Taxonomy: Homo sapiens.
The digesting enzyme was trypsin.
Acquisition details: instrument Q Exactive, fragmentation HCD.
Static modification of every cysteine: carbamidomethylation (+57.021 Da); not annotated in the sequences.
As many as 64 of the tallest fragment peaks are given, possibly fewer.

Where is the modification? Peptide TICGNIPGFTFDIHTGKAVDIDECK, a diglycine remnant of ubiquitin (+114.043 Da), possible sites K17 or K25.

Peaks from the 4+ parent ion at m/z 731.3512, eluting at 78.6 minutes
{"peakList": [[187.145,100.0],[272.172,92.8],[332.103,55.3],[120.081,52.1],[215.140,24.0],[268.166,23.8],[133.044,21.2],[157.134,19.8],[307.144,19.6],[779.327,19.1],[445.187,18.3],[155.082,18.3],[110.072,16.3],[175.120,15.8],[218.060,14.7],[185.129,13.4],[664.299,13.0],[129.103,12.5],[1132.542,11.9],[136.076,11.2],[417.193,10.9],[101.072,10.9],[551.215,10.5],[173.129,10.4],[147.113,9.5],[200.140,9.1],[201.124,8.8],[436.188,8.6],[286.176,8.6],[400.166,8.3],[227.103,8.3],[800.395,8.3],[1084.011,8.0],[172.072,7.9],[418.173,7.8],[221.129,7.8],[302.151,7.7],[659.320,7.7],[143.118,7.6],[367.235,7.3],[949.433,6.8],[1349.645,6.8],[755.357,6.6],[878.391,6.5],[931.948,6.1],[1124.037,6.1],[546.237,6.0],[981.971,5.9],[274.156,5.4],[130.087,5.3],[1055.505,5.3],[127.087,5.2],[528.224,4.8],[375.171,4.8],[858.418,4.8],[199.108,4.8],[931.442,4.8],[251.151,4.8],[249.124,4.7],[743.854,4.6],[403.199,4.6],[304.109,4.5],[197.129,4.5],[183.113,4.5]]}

A modification at K17 accounts for y2 at 307.144, y5 at 664.299 and y6 at 779.327, whereas one at K25 does not. The site is K17, and the peptide is written TICGNIPGFTFDIHTGK(gg)AVDIDECK.

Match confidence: 99%
Matched peaks:
147.113  y1
307.144  y2
436.188  y3
551.215  y4
664.299  y5
779.327  y6
878.391  y7
949.433  y8
1349.645  y11
743.854  y12²⁺
800.395  y13²⁺
931.442  y15²⁺
981.971  y16²⁺
1055.505  y17²⁺
1084.011  y18²⁺
1132.542  y19²⁺
755.357  y19³⁺
215.140  b2
375.171  b3
546.237  b5
659.320  b6
129.103  y1-H2O
130.087  y1-NH3
418.173  y3-H2O
197.129  b2-H2O
528.224  b5-H2O
187.145  a2
127.087  int PG-CO
155.082  int PG
172.072  int GN
218.060  int CG
221.129  int FT-CO
249.124  int FT
251.151  int IH
268.166  int IPG
302.151  int PGF
332.103  int CGN
403.199  int PGFT
445.187  int ICGN
110.072  imm(H)
120.081  imm(F)
133.044  imm(C(cam))
931.948  y15²⁺ isotope